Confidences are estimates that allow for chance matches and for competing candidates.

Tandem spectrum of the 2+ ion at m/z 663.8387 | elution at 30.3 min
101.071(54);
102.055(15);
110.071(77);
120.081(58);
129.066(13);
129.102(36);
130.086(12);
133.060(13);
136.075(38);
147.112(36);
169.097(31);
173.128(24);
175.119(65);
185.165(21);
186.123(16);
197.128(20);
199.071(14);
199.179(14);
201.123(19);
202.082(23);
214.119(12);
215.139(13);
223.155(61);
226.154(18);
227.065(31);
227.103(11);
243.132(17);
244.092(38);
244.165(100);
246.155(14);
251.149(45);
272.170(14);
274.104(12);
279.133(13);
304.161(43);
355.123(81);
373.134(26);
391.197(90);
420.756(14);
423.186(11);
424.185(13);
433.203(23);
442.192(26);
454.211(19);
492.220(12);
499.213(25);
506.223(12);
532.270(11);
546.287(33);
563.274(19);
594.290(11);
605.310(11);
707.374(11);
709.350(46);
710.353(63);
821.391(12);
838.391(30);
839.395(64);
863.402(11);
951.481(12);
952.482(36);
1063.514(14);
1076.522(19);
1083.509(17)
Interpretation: HIEDVLFNDPK [very high, 99%]
PTMs: none; Molecular formula: C60H91N15O19; Theoretical neutral mass: 1325.6616 Da; Error: +1.0 ppm; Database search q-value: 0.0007; Precursor neutral mass: 1325.663 Da; Order not shown by the fragments: H1-I2, E3-V5, F7-D9
Assignments: 147.11: y1, 244.17: y2, 1076.52: y9, 251.15: b2, 594.29: b5, 707.37: b6, 1083.51: b9, 129.10: y1-H2O, 130.09: y1-NH3, 226.15: y2-H2O, 223.16: a2, 102.06: immonium E, 110.07: immonium H, 120.08: immonium F

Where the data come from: The sample material stems from Arabidopsis thaliana. Recorded for this sample: material: anthers; time: flower stage 12-15; genotype: QQS overexpression (35S:QQS-Flag); extract: anti-FLAG immunoprecipitation. The peptides come from proteins digested with trypsin. MS instrument: LTQ | fragmentation: HCD.